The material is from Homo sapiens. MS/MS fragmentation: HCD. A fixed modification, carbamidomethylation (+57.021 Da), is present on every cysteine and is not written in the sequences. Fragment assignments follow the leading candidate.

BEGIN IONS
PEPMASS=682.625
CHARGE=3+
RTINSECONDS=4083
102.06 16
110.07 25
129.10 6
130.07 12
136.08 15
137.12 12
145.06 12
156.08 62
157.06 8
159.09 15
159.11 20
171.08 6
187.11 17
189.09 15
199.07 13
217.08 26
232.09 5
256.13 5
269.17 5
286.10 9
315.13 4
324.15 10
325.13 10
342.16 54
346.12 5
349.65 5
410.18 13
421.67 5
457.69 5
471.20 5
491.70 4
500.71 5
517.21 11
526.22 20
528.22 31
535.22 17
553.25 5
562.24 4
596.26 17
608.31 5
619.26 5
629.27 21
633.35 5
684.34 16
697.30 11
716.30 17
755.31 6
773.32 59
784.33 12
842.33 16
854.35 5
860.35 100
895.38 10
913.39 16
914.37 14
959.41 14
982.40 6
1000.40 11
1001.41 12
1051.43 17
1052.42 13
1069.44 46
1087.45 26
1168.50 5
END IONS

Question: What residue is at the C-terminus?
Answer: Histidine, H.

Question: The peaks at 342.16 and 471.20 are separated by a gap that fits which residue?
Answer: The interval measures 129.04 and matches glutamine (Q) with deamidation, residue mass 129.04.

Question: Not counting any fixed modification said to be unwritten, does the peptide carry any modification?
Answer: Yes. The peptide carries the following: deamidation on Q18.

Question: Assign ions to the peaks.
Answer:
156.08,y1 +H
342.16,y2 +W
471.20,y3 +Q(+0.98)
528.22,y4 +G
629.27,y5 +T
716.30,y6 +S
773.32,y7 +G
860.35,y8 +S
145.06,b2 +GS
410.18,b5 +AGH
596.26,b6 +W
697.30,b7 +T
784.33,b8 +S
913.39,b9 +E
1000.40,b10 +S
500.71,b10²⁺
1087.45,b11 +S
324.15,y2-H2O
349.65,y6-H2O²⁺
755.31,y7-H2O
842.33,y8-H2O
421.67,y8-H2O²⁺
895.38,b9-H2O
982.40,b10-H2O
491.70,b10-H2O²⁺
1069.44,b11-H2O
535.22,b11-H2O²⁺
1168.50,b12-H2O
159.11,internal SV-CO
171.08,internal TS-H2O
187.11,internal SV
189.09,internal TS
199.07,internal SE-H2O
217.08,internal SE
232.09,internal SGS
102.06,imm E
110.07,imm H
159.09,imm W
1001.41,b10 iso1

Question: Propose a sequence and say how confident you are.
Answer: GSAGHWTSESSVSGSTGQ(+0.98)WH
Confidence: 0.99